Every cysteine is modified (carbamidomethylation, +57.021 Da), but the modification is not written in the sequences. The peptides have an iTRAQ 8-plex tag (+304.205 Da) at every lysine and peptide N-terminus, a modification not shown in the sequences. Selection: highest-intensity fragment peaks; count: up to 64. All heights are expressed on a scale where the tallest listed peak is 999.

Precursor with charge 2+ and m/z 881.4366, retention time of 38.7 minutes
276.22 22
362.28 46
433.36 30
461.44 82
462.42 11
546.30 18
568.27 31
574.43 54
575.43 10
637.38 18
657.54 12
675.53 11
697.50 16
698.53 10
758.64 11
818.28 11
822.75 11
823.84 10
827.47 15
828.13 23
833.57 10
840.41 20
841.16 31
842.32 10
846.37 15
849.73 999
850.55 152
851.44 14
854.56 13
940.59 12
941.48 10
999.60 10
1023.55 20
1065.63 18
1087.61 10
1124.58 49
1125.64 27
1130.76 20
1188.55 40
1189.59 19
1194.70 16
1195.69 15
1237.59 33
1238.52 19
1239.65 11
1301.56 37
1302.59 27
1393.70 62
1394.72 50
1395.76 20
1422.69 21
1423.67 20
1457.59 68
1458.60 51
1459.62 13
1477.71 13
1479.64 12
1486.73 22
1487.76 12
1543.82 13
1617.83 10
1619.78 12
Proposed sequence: GVITM[Oxidation]NEEYETR 0.90
PTMs: oxidation on M5
Chemical formula: C67[13C]7H120N19[15N]O27S
Theoretical neutral mass: 1760.8558 Da
Mass error: +1.6 ppm
Matched intensity: 18%
Cleavages seen: 6 of 11
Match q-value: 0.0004
Observed mass: 1760.859 Da
Interpreted peaks: b2 461.44 | b3 574.43 | b1 362.28 | y9 1188.55 | y10 1301.56 | y4 568.27 | a2 433.36 | y10 M+1 1302.59 | y2 276.22 | b10 1486.73 | y9 M+1 1189.59 | b7 1065.63 | b10 M+1 1487.76 | b2 M+1 462.42 | b3 M+1 575.43

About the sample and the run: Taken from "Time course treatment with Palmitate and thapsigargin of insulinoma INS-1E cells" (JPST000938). Sample organism: Rattus rattus. Conditions of this sample: material: INS-1E insulinoma cells; strain: INS-1E. Proteins were digested with trypsin. Fragment spectra were generated by CID and measured on LTQ Orbitrap Velos. MS2 resolution: low (0.5 m/z tolerance).